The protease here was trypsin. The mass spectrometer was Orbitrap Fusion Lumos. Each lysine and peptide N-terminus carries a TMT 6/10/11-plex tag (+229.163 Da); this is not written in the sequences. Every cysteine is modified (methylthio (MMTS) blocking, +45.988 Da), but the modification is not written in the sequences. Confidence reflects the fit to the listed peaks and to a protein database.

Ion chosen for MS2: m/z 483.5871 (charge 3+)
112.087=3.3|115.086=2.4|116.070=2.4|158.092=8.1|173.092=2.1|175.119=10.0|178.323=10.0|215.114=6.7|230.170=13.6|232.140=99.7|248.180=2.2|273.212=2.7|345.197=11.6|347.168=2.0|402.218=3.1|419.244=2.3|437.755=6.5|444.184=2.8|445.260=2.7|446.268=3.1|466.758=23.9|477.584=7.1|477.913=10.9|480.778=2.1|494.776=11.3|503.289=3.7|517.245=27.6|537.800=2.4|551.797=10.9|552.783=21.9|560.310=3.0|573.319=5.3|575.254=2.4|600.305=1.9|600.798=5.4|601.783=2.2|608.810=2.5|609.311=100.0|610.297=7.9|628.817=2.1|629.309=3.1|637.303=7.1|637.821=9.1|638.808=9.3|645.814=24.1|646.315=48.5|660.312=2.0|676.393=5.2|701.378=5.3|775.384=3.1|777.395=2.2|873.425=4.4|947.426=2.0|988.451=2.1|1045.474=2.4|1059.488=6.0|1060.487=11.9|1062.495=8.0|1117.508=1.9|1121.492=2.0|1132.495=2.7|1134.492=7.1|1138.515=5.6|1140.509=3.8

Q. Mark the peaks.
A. 609.311 is b7(2+), 232.140 is y2, 517.245 is b3, 466.758 is y6(2+), 552.783 is y8(2+), 230.170 is tag ion, 345.197 is b1, 494.776 is b5(2+), 551.797 is b6(2+), 477.913 is precursor-NH3(3+), 175.119 is y1, 637.821 is b8(2+), 158.092 is y1-NH3, 477.584 is precursor-H2O(3+), 215.114 is y2-NH3, 437.755 is b4(2+), 600.798 is b7-NH3(2+), 701.378 is DKNN internal, 112.087 is imm R-NH3, 402.218 is b2, 629.309 is b8-NH3(2+), 444.184 is y4-NH3, 575.254 is y5, 628.817 is b8-H2O(2+), 347.168 is y3, 600.305 is b7-H2O(2+)

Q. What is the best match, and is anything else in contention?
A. DGDKNNDGR
Estimated confidence: 99%

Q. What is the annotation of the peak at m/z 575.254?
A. The ion at m/z 575.254 is y5, corresponding to the last 5 residues (NNDGR), charge 1+.

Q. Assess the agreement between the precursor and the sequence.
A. The m/z should be 483.5880 in theory, so the error is -1.8 ppm.

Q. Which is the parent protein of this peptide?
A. Troponin C, slow skeletal and cardiac muscles (Tnnc1, P19123), residues 139 to 147 (not unique: other genes encoding it, 1).